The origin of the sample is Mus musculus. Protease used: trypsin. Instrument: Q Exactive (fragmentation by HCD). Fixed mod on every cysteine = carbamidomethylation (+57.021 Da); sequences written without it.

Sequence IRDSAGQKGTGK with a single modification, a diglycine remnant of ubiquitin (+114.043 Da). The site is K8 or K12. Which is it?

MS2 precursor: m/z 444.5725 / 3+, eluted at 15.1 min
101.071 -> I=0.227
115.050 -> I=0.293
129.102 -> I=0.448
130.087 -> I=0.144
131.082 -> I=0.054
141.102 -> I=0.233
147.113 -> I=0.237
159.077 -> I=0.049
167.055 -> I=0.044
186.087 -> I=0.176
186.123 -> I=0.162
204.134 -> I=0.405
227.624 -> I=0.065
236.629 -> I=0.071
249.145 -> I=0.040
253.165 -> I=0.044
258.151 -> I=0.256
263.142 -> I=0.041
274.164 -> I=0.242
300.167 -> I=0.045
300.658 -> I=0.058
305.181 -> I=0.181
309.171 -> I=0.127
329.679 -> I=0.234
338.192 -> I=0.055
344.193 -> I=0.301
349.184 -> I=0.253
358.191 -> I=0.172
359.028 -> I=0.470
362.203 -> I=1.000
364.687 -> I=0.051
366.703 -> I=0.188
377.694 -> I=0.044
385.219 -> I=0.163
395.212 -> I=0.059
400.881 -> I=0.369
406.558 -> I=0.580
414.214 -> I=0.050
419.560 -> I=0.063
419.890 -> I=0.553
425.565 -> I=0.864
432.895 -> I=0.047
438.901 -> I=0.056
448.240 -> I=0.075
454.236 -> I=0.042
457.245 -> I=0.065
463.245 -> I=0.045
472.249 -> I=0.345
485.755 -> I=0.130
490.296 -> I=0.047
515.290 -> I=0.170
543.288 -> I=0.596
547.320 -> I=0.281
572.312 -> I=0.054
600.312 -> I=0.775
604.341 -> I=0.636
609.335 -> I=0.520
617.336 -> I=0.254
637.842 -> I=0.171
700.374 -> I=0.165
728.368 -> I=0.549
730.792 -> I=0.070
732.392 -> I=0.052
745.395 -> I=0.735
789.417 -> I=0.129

y1 at 147.113, y2 at 204.134 and y4 at 362.203 will fit K8 but will not fit K12. The site of modification is K8; the peptide is IRDSAGQK(+114.04)GTGK.

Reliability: 0.99
Interpreted peaks: {"y4": 362.203, "b6": 600.312, "y5": 604.341, "b5": 543.288, "b7": 728.368, "y1-H2O": 129.102, "y2": 204.134, "b4": 472.249, "y4-H2O": 344.193, "y1": 147.113, "imm(Q)": 101.071, "y6^2+": 366.703, "y3": 305.181, "int(GQ)": 186.087, "y6-NH3^2+": 358.191, "a5": 515.290, "a7": 700.374, "b3": 385.219, "y2-H2O": 186.123, "y1-NH3": 130.087, "b8^2+": 485.755, "y7": 789.417, "b4^2+": 236.629, "b4-H2O^2+": 227.624, "y7^2+": 395.212, "b6^2+": 300.658, "a6": 572.312, "int(SA-CO)": 131.082, "y6": 732.392, "b7^2+": 364.687, "int(SA)": 159.077, "int(K(+114.04)G)": 300.167, "b2-NH3": 253.165, "b4-H2O": 454.236, "b5-H2O^2+": 263.142}